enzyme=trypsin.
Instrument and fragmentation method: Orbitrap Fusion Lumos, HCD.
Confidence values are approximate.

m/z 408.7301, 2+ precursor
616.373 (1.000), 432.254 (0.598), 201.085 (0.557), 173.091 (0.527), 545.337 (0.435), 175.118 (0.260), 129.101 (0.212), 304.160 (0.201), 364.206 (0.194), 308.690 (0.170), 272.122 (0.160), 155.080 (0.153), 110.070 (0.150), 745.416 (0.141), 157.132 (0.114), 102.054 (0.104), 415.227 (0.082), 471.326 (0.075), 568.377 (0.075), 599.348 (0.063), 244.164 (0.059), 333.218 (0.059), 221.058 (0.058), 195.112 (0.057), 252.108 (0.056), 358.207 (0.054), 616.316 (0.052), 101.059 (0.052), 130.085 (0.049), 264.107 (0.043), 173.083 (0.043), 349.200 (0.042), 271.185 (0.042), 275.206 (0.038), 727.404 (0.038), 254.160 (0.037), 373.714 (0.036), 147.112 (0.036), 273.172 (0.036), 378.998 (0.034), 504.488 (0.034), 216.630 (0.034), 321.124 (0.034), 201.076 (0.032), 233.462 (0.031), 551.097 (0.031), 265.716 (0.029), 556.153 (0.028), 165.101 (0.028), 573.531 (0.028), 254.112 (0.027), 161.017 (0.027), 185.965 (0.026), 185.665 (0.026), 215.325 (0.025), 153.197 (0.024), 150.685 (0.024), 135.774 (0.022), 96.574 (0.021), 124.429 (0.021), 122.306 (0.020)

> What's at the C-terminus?
That is arginine (R).

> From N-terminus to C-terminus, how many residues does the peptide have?
Length: 7 residues.

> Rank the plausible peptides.
AEALKER (99%)

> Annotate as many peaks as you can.
616.37 y5+ | 432.25 y3+ | 201.09 b2+ | 173.09 a2+ | 545.34 y4+ | 175.12 y1+ | 304.16 y2+ | 364.21 y6-H2O++ | 308.69 y5++ | 272.12 b3+ | 745.42 y6+ | 102.05 imm(E) | 415.23 y3-NH3+ | 599.35 y5-NH3+ | 727.40 y6-H2O+ | 273.17 y4++ | 254.11 b3-H2O+